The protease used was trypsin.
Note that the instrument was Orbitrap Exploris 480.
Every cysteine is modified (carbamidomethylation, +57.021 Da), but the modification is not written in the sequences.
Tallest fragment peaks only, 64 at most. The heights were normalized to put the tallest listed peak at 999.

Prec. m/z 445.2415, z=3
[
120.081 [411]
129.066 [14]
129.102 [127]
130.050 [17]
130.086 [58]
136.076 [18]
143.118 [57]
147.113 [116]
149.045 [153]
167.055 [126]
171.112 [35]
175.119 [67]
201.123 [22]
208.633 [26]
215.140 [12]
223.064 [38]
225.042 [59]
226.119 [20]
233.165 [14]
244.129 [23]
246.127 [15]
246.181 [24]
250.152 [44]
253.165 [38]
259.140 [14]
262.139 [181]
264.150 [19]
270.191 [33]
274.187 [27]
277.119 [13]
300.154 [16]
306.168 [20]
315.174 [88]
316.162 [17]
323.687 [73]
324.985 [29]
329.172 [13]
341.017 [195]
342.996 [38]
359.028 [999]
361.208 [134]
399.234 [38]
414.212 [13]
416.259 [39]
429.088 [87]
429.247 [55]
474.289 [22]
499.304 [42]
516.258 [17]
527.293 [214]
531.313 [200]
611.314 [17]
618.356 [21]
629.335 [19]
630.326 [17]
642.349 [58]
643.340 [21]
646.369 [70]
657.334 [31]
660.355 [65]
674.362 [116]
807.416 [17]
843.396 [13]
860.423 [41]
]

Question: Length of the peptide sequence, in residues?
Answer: 11 residues.

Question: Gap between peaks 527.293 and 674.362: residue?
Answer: The observed gap, 147.069, agrees with the residue mass of phenylalanine (F), 147.068.

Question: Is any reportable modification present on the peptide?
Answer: No, there is none to report.

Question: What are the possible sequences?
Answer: IREQFEGIVDK
P(correct): 0.99
Other contenders: -

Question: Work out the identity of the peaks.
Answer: 120.081: imm(F) | 527.293: b_4 | 531.313: y_5 | 262.139: y_2 | 361.208: y_3 | 129.102: y_1-H2O | 147.113: y_1 | 674.362: b_5 | 646.369: a_5 | 660.355: y_6 | 642.349: y_6-H2O | 130.086: y_1-NH3 | 860.423: b_7 | 399.234: b_3 | 253.165: b_2-NH3 | 270.191: b_2 | 657.334: b_5-NH3 | 244.129: y_2-H2O | 474.289: y_4 | 264.150: b_4++ | 807.416: y_7 | 300.154: int(EGI) | 329.172: b_5-NH3++ | 843.396: b_7-NH3 | 414.212: int(REQ)

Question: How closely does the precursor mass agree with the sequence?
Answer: The error is -0.8 ppm relative to the theoretical m/z of 445.2419.